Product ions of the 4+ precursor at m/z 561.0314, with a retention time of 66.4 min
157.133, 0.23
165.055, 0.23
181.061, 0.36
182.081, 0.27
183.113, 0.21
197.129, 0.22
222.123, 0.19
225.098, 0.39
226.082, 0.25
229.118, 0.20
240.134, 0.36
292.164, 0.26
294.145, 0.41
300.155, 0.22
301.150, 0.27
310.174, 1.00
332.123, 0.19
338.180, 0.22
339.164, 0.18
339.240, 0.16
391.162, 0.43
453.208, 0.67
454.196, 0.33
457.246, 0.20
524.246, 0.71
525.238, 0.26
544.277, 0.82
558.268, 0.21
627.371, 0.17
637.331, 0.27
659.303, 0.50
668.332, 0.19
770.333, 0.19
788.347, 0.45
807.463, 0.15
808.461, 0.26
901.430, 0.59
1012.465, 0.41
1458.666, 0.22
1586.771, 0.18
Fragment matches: 310.174 (y2 +YK), 457.246 (y3 +F), 544.277 (y4 +S), 659.303 (y5 +D), 788.347 (y6 +E), 901.430 (y7 +L), 1458.666 (y12), 1586.771 (y13 +K), 292.164 (y2-H2O), 770.333 (y6-H2O), 1012.465 (y8-NH3), 225.098 (b2-H2O), 226.082 (b2-NH3), 338.180 (b3-H2O), 339.164 (b3-NH3), 453.208 (b4-H2O), 454.196 (b4-NH3), 524.246 (b5-H2O), 637.331 (b6-H2O), 229.118 (LD internal), 300.155 (LDA internal), 301.150 (KGD internal)
Peptide call: QNLDAIKGDEKQLEDSFYK (90%)
Elemental formula: C98H153N25O35 | Calculated monoisotopic mass: 2240.0961 Da | Backbone bonds with an ion: 8 of 18 | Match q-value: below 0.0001 | Organism: Priestia megaterium | Precursor neutral mass: 2240.096 Da

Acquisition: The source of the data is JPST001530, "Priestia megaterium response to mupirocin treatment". The material is from Priestia megaterium NBRC 15308 = ATCC 14581. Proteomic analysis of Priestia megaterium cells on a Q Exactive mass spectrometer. Sample details: strain: NBRC 15308 (ATCC 14581). Digestion protease: trypsin. The instrument was Q Exactive.